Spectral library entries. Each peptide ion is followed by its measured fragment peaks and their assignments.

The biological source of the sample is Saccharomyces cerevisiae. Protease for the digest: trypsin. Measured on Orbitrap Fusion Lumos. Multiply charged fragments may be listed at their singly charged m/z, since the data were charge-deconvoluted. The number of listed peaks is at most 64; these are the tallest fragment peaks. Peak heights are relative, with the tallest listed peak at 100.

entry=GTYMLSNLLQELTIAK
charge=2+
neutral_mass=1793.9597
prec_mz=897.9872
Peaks
187.144: 9.1 [int LT-CO]
200.139: 7.8 [y(2)-H2O]
201.123: 9.8 [y(2)-NH3]
211.144: 4.8
212.103: 3.6
215.139: 9.2 [int LT]
218.150: 27.9 [y(2)]
239.114: 4.5
265.118: 5.2 [int TY]
267.116: 9.0 [int YM-CO]
272.161: 4.1
276.135: 4.6
295.112: 9.4 [int YM]
304.130: 55.8 [b(3)-H2O]
315.168: 5.8 [int LSN]
322.140: 29.1 [b(3)]
331.234: 14.5 [y(3)]
369.994: 3.9
371.194: 7.1 [int LQE]
377.183: 8.0
390.204: 6.0
417.213: 4.6
428.252: 5.9 [int LSNL]
432.282: 25.4 [y(4)]
439.257: 6.5
453.182: 9.9 [b(4)]
484.278: 5.1 [int LLQE]
538.266: 7.0 [a(5)]
545.367: 8.0 [y(5)]
548.255: 5.2 [b(5)-H2O]
566.267: 4.3 [b(5)]
567.313: 6.6
581.301: 4.7
591.262: 5.7
635.287: 5.2 [b(6)-H2O]
674.408: 15.3 [y(6)]
685.355: 6.8
743.482: 6.8
763.212: 4.7
777.334: 5.5
784.458: 5.3 [y(7)-H2O]
785.444: 10.2 [y(7)-NH3]
802.467: 25.6 [y(7)]
881.469: 7.0
915.553: 61.2 [y(8)]
948.471: 4.6
994.553: 7.0
1005.937: 5.4
1028.633: 11.8 [y(9)]
1029.647: 12.0
1084.586: 6.0
1142.680: 35.7 [y(10)]
1176.565: 15.9
1212.698: 6.4
1229.712: 100.0 [y(11)]
1342.796: 52.1 [y(12)]
1473.829: 17.5 [y(13)]
//
Est. probability: 99%

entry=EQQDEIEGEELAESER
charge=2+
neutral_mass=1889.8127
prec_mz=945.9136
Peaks
212.103: 3.3
223.072: 2.3
226.083: 1.6
227.067: 3.6 [int DE-H2O]
240.098: 24.5 [b(2)-H2O]
241.082: 4.5 [b(2)-NH3]
243.135: 2.5 [int EI]
244.093: 11.0 [int QD]
245.077: 4.0 [int DE]
257.125: 3.4 [int QQ]
258.109: 7.7 [b(2)]
304.162: 2.2 [y(2)]
316.115: 1.7 [int EGE]
338.099: 2.8
351.131: 6.1
355.126: 5.9 [int QDE-H2O]
356.110: 4.9
358.162: 1.6 [int DEI]
368.158: 16.7 [b(3)-H2O]
373.136: 10.5 [int QDE]
374.168: 1.5 [y(3)-NH3]
386.169: 2.1 [b(3)]
391.195: 15.6 [y(3)]
414.216: 1.4
423.186: 1.4
437.178: 2.1
449.131: 3.2
465.174: 1.5
466.158: 6.7
469.194: 2.9
483.185: 16.7 [b(4)-H2O]
484.170: 3.5 [b(4)-NH3]
501.197: 1.6 [b(4)]
520.237: 9.8 [y(4)]
555.256: 1.4
584.231: 1.8
591.275: 18.7 [y(5)]
595.201: 4.4
597.252: 1.9
612.226: 10.5 [b(5)-H2O]
615.265: 1.6
630.238: 3.2 [b(5)]
662.281: 1.3
698.302: 1.3
704.359: 16.8 [y(6)]
725.311: 2.2 [b(6)-H2O]
799.353: 1.3
815.390: 2.4 [y(7)-H2O]
833.402: 19.9 [y(7)]
872.383: 1.6 [y(15)-H2O 2+]
928.495: 1.8
962.444: 8.1 [y(8)]
1001.451: 4.5 [y(9)-H2O]
1019.466: 86.2 [y(9)]
1130.497: 20.0 [y(10)-H2O]
1148.509: 100.0 [y(10)]
1261.593: 52.1 [y(11)]
1372.625: 6.6 [y(12)-H2O]
1390.636: 22.5 [y(12)]
1488.639: 1.3 [y(13)-NH3]
1505.663: 35.2 [y(13)]
1615.714: 5.2 [y(14)-H2O]
1616.697: 9.4 [y(14)-NH3]
1633.720: 12.6 [y(14)]
//
Est. probability: 99%

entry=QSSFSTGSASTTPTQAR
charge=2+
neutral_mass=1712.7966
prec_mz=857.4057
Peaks
182.410: 12.8
207.113: 16.1
216.098: 19.1 [b(2)]
225.686: 12.8
256.004: 13.4
257.656: 12.4
270.523: 13.8
285.122: 17.9 [b(3)-H2O]
303.130: 22.6 [b(3)]
365.901: 13.8
430.355: 14.1
450.833: 16.0
456.464: 16.5
572.315: 68.3 [y(5)]
733.003: 17.1
749.884: 16.4
774.408: 20.5 [y(7)]
839.395: 18.0
848.401: 50.5 [precursor-H2O 2+]
861.444: 70.2 [y(8)]
932.478: 31.3 [y(9)]
1006.113: 17.1
1006.272: 18.8
1019.515: 46.8 [y(10)]
1055.211: 15.5
1076.536: 99.4 [y(11)]
1177.582: 96.6 [y(12)]
1228.604: 21.1
1264.619: 100.0 [y(13)]
1411.680: 34.4 [y(14)]
1498.716: 41.6 [y(15)]
//
Est. probability: 98%